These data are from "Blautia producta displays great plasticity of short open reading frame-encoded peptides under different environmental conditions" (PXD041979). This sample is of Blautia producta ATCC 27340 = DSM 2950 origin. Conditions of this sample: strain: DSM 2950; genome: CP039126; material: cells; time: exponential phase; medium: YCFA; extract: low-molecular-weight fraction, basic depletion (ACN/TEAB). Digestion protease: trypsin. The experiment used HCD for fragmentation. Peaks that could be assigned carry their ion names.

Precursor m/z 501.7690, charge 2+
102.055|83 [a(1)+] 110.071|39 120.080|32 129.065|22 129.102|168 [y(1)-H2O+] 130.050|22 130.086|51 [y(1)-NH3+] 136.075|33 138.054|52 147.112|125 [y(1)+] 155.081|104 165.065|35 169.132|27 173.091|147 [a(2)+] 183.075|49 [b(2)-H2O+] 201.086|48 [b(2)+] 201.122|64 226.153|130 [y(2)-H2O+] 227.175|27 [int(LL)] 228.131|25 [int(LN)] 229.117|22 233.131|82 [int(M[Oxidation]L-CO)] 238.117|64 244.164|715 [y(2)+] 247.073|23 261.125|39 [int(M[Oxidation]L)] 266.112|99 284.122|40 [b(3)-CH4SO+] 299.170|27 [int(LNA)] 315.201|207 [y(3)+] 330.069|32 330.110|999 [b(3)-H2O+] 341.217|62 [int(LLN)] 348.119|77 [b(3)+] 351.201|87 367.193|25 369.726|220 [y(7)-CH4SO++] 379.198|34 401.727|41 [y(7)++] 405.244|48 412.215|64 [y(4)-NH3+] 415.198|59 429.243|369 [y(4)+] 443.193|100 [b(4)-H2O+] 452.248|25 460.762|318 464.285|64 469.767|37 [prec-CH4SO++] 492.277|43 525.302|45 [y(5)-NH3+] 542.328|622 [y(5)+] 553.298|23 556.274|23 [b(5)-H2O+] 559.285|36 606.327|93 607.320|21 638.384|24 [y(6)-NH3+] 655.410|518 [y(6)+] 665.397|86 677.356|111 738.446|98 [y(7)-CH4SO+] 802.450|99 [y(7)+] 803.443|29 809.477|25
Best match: EAM[Oxidation]LLNAPK (very strong)
Mass error: +1.9 ppm | Protein's organism: Blautia producta | Observed mass: 1001.523 Da | Stretches of unproven order: E1-A2